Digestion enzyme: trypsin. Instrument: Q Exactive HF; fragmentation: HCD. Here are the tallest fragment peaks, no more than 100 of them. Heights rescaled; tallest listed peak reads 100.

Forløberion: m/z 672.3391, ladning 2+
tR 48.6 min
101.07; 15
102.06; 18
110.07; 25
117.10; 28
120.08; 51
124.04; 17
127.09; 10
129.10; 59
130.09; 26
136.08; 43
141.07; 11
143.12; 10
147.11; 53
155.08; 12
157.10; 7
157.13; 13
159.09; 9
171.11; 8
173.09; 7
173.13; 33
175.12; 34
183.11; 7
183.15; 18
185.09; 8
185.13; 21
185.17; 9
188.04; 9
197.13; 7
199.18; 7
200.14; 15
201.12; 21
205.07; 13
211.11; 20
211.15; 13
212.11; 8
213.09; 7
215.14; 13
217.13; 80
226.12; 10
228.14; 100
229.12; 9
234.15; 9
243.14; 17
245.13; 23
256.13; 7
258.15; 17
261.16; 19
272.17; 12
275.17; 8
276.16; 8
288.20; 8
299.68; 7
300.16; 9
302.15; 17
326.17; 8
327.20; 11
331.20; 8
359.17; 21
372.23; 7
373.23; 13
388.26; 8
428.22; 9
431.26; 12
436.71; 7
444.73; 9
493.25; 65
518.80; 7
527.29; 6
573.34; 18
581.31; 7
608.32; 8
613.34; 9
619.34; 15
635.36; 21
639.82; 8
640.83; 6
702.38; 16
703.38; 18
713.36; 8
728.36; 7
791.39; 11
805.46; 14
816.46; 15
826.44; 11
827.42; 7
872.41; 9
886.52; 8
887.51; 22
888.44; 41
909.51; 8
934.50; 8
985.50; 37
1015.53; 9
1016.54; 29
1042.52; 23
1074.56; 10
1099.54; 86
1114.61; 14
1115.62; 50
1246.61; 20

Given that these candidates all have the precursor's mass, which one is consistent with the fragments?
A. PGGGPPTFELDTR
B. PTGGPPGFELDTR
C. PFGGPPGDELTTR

It's C: PFGGPPGDELTTR.

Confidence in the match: 99%
Marked peaks: 102.06: imm E, 120.08: imm F, 175.12: y1, 212.11: int. GGP, 217.13: a2, 245.13: b2, 302.15: b3, 444.73: y8²⁺, 493.25: y9²⁺, 619.34: y5, 791.39: y7, 888.44: y8, 985.50: y9, 1042.52: y10, 1099.54: y11, 1246.61: y12